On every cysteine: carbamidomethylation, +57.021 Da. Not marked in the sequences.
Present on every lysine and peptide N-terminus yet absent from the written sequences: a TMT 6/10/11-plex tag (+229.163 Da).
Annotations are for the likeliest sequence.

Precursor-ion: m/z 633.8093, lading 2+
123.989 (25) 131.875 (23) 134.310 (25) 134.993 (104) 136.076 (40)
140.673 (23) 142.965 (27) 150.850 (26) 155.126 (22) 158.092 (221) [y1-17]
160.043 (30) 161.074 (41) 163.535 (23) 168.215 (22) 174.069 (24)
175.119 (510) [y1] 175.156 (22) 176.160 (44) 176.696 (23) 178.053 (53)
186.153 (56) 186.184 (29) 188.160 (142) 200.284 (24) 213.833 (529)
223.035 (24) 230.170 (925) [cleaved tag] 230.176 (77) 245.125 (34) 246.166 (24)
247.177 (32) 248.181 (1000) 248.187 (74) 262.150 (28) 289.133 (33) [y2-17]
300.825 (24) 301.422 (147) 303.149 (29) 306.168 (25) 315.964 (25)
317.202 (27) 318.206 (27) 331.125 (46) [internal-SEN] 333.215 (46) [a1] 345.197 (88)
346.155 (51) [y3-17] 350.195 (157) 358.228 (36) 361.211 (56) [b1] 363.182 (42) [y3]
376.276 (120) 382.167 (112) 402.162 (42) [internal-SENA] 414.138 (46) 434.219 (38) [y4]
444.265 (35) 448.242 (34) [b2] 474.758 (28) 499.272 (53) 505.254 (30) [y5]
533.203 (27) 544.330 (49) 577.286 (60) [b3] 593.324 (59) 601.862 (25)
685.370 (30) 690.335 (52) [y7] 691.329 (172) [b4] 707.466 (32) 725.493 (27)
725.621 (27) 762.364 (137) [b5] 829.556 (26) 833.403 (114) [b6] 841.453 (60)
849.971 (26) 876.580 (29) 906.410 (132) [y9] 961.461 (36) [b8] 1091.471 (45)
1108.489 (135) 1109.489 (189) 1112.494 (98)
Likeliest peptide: MSENAAAGMR (99%)
Theoretical neutral mass: 1265.6059 Da; Share of listed intensity explained: 38%; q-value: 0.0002; Protein match: Protocadherin gamma A12 (Pcdhga12, Q91XY7); Protein positions: 142-151; Species: Mus musculus; Residues the ladder does not order: none

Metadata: The sample was obtained from Mus musculus. Hippocampus extracted with RIPA; insoluble pellet in 8 M urea/2% SDS, in-gel digestion, TMT labeling, basic pH RP-HPLC into 80 fractions, 2.5 h C18 nanoLC gradient, Q Exactive HF data-dependent MS/MS. Recorded for this sample: run type: fraction series; material: hippocampus; time: 12 months of age; extract: RIPA-insoluble fraction (8 M urea, 2% SDS); tmt mix: wild type and N40K transgenic; fraction: 33. Enzyme used for proteolysis: trypsin. Acquisition details: instrument Q Exactive HF, fragmentation HCD.